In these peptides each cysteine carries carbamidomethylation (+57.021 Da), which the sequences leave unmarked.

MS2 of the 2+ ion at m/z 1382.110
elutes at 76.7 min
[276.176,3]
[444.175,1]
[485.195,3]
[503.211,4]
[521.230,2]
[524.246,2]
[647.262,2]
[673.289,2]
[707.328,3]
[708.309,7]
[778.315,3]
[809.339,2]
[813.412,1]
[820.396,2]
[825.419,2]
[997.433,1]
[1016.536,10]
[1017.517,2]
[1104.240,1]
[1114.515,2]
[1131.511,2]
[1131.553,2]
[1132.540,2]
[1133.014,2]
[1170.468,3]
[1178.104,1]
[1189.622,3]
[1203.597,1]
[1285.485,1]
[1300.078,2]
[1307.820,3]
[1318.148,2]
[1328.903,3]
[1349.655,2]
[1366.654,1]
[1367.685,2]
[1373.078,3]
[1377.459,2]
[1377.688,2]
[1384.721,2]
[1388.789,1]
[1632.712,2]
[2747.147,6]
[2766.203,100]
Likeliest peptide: GSETQSTSNYDDLYADPVLWMDQK
Posterior probability: 90%
Could also be: n/a
Calculated monoisotopic mass: 2762.2018 Da
Bond coverage: 9 of 23
Measured neutral mass: 2762.205 Da
Peaks accounted for: 521.230 y4, 707.328 y5, 820.396 y6, 1016.536 y8, 1131.553 y9, 503.211 b5, 778.315 b8, 1170.468 b11, 1285.485 b12, 1114.515 y9-NH3, 485.195 b5-H2O, 673.289 b7-H2O, 1373.078 parent-H2O^2+

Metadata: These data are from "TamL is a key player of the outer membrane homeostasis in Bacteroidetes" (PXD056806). The sample was obtained from Flavobacterium johnsoniae. Outer membrane or OMV proteins digested by FASP with trypsin; nanoLC (C18 Aurora 25 cm, 60 min gradient) on timsTOF Pro with DDA-PASEF. Recorded for this sample: medium: CYE medium. Digest: trypsin. Spectrometer: timsTOF Pro.